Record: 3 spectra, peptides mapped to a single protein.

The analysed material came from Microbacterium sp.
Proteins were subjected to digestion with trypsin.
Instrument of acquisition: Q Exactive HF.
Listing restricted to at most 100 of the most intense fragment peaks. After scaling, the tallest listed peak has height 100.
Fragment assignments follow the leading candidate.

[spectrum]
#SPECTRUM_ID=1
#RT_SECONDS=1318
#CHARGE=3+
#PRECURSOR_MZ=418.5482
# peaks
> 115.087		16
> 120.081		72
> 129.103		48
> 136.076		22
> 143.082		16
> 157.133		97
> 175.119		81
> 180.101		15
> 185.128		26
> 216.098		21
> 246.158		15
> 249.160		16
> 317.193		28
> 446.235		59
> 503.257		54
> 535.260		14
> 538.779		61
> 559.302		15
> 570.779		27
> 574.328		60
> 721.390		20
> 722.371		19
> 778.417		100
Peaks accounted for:
y1: 175.119
y2: 246.158
y3: 317.193
y4: 446.235
y5: 574.328
y6: 721.390
y7: 778.417
y10++: 535.260
y11++: 570.779
b2: 185.128
y10-CH4SO++: 503.257
y11-CH4SO++: 538.779
a2: 157.133
int AA-CO: 115.087
int AA: 143.082
int AGS: 216.098
imm(F): 120.081
Call: IAGSM[Oxidation]GFKEAAR
Posterior probability: 99%
Not ruled out: none

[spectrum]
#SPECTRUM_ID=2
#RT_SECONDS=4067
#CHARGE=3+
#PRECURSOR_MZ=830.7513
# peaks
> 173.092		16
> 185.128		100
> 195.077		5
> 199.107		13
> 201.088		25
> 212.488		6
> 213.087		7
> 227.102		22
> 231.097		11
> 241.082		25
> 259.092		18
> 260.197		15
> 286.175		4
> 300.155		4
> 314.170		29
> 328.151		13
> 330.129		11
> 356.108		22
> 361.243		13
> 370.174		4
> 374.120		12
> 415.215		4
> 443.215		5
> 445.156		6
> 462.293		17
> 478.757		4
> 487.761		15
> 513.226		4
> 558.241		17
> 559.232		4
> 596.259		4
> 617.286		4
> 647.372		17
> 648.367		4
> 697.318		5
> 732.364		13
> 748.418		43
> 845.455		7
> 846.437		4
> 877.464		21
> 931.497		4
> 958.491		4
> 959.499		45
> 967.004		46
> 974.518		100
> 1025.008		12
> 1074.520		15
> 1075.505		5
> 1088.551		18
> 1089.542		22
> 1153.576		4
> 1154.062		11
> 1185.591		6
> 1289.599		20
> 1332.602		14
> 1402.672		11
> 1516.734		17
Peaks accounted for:
y2: 260.197
y3: 361.243
y4: 462.293
y6: 647.372
y7: 748.418
y8: 877.464
y9: 974.518
y9++: 487.761
y10: 1088.551
y17++: 967.004
y20++: 1153.576
b2: 185.128
b3: 314.170
b4: 443.215
b5: 558.241
b11: 1289.599
b12: 1402.672
b13: 1516.734
y9-H2O++: 478.757
y17-NH3++: 958.491
a3: 286.175
int AE-CO: 173.092
int PT: 199.107
int AE: 201.088
int DP: 213.087
int PE: 227.102
int TE: 231.097
int EE-H2O: 241.082
int EE: 259.092
int PET: 328.151
int AEE: 330.129
int EED-H2O: 356.108
int EED: 374.120
int AEED: 445.156
int PTFRTE: 732.364
Call: LAEEDPTFRTELNPETGQTTIK
Posterior probability: 99%
Not ruled out: none

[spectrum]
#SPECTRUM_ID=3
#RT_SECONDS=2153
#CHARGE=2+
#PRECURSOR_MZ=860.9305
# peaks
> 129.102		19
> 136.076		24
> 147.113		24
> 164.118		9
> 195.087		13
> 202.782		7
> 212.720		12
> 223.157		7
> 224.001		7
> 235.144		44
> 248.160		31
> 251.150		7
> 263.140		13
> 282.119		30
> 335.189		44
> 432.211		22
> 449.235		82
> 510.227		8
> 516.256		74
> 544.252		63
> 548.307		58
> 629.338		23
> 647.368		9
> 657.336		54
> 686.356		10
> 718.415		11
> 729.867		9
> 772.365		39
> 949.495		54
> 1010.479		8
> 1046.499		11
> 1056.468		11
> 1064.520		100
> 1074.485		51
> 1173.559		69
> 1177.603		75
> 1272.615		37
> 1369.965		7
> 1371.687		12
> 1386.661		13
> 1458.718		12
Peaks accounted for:
y1: 147.113
y2: 248.160
y3: 335.189
y4: 449.235
y5: 548.307
y6: 647.368
y7: 718.415
y10: 949.495
y11: 1064.520
y12: 1177.603
y14: 1371.687
y14++: 686.356
y15: 1458.718
y15++: 729.867
b2: 263.140
b5: 544.252
b6: 657.336
b7: 772.365
b11: 1074.485
b12: 1173.559
b13: 1272.615
b14: 1386.661
y1-H2O: 129.102
y4-NH3: 432.211
y11-H2O: 1046.499
b11-H2O: 1056.468
a2: 235.144
a5: 516.256
a6: 629.338
int GH: 195.087
int HL-CO: 223.157
int HL: 251.150
int SGH: 282.119
imm(Y): 136.076
Call: VYSGHLDSGSAVVNSTK
Posterior probability: 99%
Not ruled out: none

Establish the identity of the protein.
Elongation factor G (fusA, A0A4Y4B0X9, Microbacterium maritypicum).

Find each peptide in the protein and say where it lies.
VYSGHLDSGSAVVNSTK (338-354), LAEEDPTFRTELNPETGQTTIK (438-459), IAGSMGFKEAAR (594-605).

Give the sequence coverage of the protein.
51 of 704 residues, which is 7%.